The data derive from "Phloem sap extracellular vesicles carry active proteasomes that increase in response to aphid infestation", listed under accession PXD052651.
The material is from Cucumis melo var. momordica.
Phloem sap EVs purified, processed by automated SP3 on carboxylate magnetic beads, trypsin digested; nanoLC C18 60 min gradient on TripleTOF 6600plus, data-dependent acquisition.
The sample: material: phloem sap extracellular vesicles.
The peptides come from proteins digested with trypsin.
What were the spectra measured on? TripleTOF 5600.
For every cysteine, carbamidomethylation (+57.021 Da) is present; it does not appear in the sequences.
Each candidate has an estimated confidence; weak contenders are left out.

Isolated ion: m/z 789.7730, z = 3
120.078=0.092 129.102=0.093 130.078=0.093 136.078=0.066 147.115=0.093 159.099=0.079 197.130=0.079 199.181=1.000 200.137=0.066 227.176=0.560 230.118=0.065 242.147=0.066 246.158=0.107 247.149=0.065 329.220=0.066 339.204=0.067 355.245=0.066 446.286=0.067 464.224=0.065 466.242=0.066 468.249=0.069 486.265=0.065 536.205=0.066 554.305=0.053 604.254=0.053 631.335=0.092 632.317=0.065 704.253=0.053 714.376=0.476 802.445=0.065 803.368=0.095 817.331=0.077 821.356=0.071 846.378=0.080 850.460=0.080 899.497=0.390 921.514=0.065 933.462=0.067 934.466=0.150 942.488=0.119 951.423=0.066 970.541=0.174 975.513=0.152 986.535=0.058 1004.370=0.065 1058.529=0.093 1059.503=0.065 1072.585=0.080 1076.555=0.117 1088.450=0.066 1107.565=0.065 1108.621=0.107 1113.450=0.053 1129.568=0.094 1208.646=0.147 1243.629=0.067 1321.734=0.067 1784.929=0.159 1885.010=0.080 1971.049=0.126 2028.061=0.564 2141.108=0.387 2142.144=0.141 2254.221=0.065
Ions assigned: y1 +K = 147.115, y7 = 802.445, y8 +P = 899.497, y9 +A = 970.541, y10++ +H = 554.305, y11 +T = 1208.646, y12 +I = 1321.734, y16 = 1784.929, y17++ +V = 942.488, y18 +S = 1971.049, y19 +G = 2028.061, y20 +L = 2141.108, y21 +L = 2254.221, b2 +IL = 227.176, y1-H2O = 129.102, a2 = 199.181, internal PV = 197.130, imm. Y = 136.078
Peptide: ILLGSVSNYVITHAPCPVTVVK
Conf.: very strong
PTMs: only the fixed ones | Elemental formula: C108H179N27O30S | Error: -2.5 ppm | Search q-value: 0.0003 | From protein: Universal stress protein PHOS32-like (E5676_scaffold352G001270, A0A5A7TSD0) | Protein's organism: Cucumis melo